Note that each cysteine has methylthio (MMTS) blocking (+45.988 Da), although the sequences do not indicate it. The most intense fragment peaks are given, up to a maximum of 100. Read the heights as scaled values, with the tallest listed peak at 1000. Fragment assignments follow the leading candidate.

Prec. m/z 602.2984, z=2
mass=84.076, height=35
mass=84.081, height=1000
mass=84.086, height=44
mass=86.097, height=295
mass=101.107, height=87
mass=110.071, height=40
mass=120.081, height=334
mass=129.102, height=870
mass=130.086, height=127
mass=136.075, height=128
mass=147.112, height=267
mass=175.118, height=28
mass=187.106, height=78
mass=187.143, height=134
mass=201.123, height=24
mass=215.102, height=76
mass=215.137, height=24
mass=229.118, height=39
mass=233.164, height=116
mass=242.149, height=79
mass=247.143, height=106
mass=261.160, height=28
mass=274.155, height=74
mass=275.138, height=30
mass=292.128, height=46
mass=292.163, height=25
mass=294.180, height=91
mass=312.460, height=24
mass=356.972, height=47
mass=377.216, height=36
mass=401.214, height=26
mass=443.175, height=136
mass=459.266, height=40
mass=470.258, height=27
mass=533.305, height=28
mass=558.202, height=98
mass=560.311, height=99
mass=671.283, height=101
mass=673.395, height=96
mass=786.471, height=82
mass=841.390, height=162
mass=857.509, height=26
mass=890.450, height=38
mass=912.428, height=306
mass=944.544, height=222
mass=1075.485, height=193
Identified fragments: 147.112 [y1] | 294.180 [y2] | 443.175 [y3] | 558.202 [y4] | 671.283 [y5] | 841.390 [y7] | 912.428 [y8] | 1075.485 [y9] | 292.163 [b2] | 533.305 [b5] | 129.102 [y1-H2O] | 130.086 [y1-NH3] | 274.155 [b2-H2O] | 275.138 [b2-NH3] | 101.107 [a1] | 201.123 [internal LD-CO] | 229.118 [internal LD] | 242.149 [internal AGI] | 292.128 [internal YAG] | 84.081 [imm K-NH3] | 86.097 [imm L/I] | 120.081 [imm F] | 136.075 [imm Y]
Ranked matches: {"KYAGILDCFK": 0.99}
Mods: only the fixed ones
Elemental formula: C55H86N12O14S2
Calculated monoisotopic mass: 1202.5828 Da
Share of listed intensity explained: 76%
Bonds covered: 8 of 9
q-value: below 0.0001
Precursor neutral mass: 1202.582 Da
Stretches of unproven order: G4-I5

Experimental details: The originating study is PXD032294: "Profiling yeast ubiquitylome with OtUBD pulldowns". Species: Saccharomyces cerevisiae. Experimental condition: material: whole cell lysate, affinity pulldown eluate; medium: YPD; time: mid-exponential phase. Digestion: trypsin. Data were collected on Q Exactive.